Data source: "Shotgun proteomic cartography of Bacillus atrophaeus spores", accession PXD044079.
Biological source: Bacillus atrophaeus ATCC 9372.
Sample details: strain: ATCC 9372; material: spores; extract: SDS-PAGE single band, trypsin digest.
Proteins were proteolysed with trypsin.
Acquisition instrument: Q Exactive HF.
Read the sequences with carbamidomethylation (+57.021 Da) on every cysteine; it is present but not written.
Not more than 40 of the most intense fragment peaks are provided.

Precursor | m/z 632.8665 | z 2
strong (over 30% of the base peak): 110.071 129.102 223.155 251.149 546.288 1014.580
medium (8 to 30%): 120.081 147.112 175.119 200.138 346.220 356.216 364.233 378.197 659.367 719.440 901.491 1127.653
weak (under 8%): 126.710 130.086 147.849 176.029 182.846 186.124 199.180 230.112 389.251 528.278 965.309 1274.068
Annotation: y1 +K (147.112); y4 +SSG (378.197); y6 +PA (546.288); y7 +L (659.367); y9 +EI (901.491); y10 +I (1014.580); y11 +I (1127.653); b2 +HI (251.149); b3 +I (364.233); b6 +EIL (719.440); y1-H2O (129.102); y1-NH3 (130.086); y2-H2O (186.124); y6-H2O (528.278); b3-H2O (346.220); a2 (223.155); IIE internal (356.216); immonium H (110.071)
Top hit: HIIEILPASSGK (99%)
Mods: none
Share of listed intensity explained: 85%
Backbone bonds with an ion: 7 of 11
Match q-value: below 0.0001
Protein: Hydrolase (BATR1942_15815, A0ABM5M208)
Location: 199-210
Organism: Bacillus atrophaeus